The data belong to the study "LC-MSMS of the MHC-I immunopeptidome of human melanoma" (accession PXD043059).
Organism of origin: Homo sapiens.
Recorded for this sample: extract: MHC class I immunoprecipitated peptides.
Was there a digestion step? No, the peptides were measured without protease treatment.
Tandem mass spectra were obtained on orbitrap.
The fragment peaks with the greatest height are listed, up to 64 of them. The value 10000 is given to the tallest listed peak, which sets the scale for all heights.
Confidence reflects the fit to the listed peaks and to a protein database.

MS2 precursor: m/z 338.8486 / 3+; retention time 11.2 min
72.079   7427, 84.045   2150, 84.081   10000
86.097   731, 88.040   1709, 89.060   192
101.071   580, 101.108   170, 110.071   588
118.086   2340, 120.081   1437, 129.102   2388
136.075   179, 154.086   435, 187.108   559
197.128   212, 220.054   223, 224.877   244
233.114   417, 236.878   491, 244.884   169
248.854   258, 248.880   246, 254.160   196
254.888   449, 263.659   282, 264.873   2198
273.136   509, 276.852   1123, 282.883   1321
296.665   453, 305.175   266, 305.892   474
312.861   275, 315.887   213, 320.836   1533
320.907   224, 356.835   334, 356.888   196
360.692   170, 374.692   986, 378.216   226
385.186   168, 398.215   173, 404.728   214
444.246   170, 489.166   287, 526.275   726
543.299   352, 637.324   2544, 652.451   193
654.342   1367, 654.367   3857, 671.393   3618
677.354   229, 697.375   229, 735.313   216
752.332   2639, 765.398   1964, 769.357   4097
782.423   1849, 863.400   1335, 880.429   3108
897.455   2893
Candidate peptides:
#1 KPRSGQQDV (0.95)
Mods: none | Formula: C41H71N15O15 | Error: -1.4 ppm | Intensity explained: 52% | Backbone bonds with an ion: 4 of 8 | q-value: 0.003 | Taxon: Homo sapiens | Observed mass: 1013.524 Da | Stretches of unproven order: K1-G5
What each peak is:
| m/z | ion |
|---|---|
| 118.086 | y1 |
| 233.114 | y2 |
| 263.659 | b5++ |
| 654.367 | b6 |
| 782.423 | b7 |
| 897.455 | b8 |
| 765.398 | b7-NH3 |
| 880.429 | b8-NH3 |
| 101.108 | a1 |
| 398.215 | internal-PRSG |
| 526.275 | internal-PRSGQ |
| 72.079 | immonium V |
| 84.045 | immonium Q-NH3 |
| 84.081 | immonium K-NH3 |
| 88.040 | immonium D |
| 101.071 | immonium Q |